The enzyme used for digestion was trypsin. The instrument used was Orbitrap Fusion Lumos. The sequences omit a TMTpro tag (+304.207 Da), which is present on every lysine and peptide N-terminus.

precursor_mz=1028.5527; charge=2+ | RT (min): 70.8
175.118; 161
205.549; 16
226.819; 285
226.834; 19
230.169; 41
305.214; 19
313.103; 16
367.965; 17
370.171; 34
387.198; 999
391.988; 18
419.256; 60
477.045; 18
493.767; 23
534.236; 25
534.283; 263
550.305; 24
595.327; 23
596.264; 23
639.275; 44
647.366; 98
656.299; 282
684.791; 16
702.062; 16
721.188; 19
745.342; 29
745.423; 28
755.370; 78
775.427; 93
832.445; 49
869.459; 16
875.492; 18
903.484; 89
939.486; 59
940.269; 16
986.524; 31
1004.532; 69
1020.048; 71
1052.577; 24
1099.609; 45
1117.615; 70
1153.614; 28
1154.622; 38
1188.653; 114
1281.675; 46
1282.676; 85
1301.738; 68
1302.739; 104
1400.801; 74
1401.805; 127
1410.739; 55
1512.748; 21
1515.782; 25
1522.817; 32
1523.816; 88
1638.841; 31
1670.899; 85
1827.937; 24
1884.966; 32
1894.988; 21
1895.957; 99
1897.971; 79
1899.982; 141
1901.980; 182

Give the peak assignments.
mz,ion
175.118,y(1)
387.198,y(3)
656.299,y(6)
755.370,y(7)
939.486,y(9)
1052.577,y(10)
1153.614,y(11)
1281.675,y(13)
1522.817,y(15)
419.256,b(1)
534.283,b(2)
647.366,b(3)
775.427,b(4)
832.445,b(5)
903.484,b(6)
1004.532,b(7)
1117.615,b(8)
1188.653,b(9)
1301.738,b(10)
1400.801,b(11)
370.171,y(3)-NH3
639.275,y(6)-NH3
986.524,b(7)-H2O
1099.609,b(8)-H2O
875.492,a(6)
305.214,cleaved tag
1154.622,y(11)+i
1302.739,b(10)+i
1401.805,b(11)+i

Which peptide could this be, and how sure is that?
NDLQGATLAIVPGDPDR
Assignment confidence: 99%
Competing matches: none

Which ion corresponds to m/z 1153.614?
Peak at m/z 1153.614, assigned y(11): the last 11 residues (TLAIVPGDPDR), charge 1+.